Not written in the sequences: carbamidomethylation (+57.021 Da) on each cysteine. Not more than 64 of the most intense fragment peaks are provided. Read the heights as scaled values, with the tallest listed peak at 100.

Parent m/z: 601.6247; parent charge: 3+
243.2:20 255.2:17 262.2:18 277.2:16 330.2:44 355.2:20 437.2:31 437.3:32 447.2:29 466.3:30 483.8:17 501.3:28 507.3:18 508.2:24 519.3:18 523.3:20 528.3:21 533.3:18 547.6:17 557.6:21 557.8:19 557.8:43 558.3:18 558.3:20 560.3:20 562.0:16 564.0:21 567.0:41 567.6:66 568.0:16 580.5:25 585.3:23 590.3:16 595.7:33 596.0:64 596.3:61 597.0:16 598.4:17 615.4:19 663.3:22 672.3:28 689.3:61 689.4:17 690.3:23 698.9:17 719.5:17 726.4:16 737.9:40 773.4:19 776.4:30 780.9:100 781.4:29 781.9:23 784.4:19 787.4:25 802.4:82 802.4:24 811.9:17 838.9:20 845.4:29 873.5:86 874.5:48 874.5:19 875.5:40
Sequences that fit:
1. NKSEDDLKPLEEEEK, 99%
PTMs: none | Chemical formula: C75H123N19O32 | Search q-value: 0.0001 | Organism: Saccharomyces cerevisiae | Measured neutral mass: 1801.852 Da
Fragment matches:
243.2 20 b2
255.2 17 n/a
262.2 18 n/a
277.2 16 n/a
330.2 44 b3
355.2 20 n/a
437.2 31 n/a
437.3 32 y7++
447.2 29 n/a
466.3 30 n/a
483.8 17 n/a
501.3 28 y8++
507.3 18 n/a
508.2 24 n/a
519.3 18 n/a
523.3 20 n/a
528.3 21 n/a
533.3 18 n/a
547.6 17 n/a
557.6 21 n/a
557.8 19 n/a
557.8 43 y9++
558.3 18 n/a
558.3 20 n/a
560.3 20 n/a
562.0 16 b10-H2O++
564.0 21 n/a
567.0 41 n/a
567.6 66 n/a
568.0 16 n/a
580.5 25 n/a
585.3 23 n/a
590.3 16 n/a
595.7 33 n/a
596.0 64 precursor-H2O+++
596.3 61 n/a
597.0 16 n/a
598.4 17 n/a
615.4 19 y10++
663.3 22 y5
672.3 28 b6-NH3
689.3 61 b6
689.4 17 n/a
690.3 23 n/a
698.9 17 n/a
719.5 17 n/a
726.4 16 n/a
737.9 40 n/a
773.4 19 n/a
776.4 30 y6
780.9 100 y13++
781.4 29 n/a
781.9 23 n/a
784.4 19 b7-H2O
787.4 25 n/a
802.4 82 b7
802.4 24 n/a
811.9 17 n/a
838.9 20 n/a
845.4 29 n/a
873.5 86 y7
874.5 48 y7 iso1
874.5 19 n/a
875.5 40 n/a

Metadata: This sample is of Saccharomyces cerevisiae origin. Sample conditions: strain: BY4741; material: isolated vacuoles; genotype: vps35 deletion; time: stationary phase. The protease here was trypsin. MS2 resolution: low (0.5 m/z tolerance).